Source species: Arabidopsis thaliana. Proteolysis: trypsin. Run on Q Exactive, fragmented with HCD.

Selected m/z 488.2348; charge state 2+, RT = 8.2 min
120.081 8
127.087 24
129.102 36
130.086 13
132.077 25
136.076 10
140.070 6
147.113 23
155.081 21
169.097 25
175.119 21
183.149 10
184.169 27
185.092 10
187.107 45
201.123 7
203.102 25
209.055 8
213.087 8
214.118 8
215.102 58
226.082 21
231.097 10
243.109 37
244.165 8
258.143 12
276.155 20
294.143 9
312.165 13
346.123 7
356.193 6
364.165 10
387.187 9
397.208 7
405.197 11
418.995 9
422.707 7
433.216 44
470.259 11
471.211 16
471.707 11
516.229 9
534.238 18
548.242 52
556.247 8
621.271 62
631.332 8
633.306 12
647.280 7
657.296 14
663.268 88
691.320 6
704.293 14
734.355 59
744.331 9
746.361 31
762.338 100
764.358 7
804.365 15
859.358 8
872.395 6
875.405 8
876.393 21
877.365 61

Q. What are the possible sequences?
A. VNEVEEEK (confident, 99%)

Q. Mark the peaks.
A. 129.102 -> y1-H2O; 147.113 -> y1; 876.393 -> y7; 276.155 -> y2; 534.238 -> y4; 130.086 -> y1-NH3; 633.306 -> y5; 258.143 -> y2-H2O; 405.197 -> y3; 516.229 -> y4-H2O; 387.187 -> y3-H2O; 214.118 -> b2; 859.358 -> y7-NH3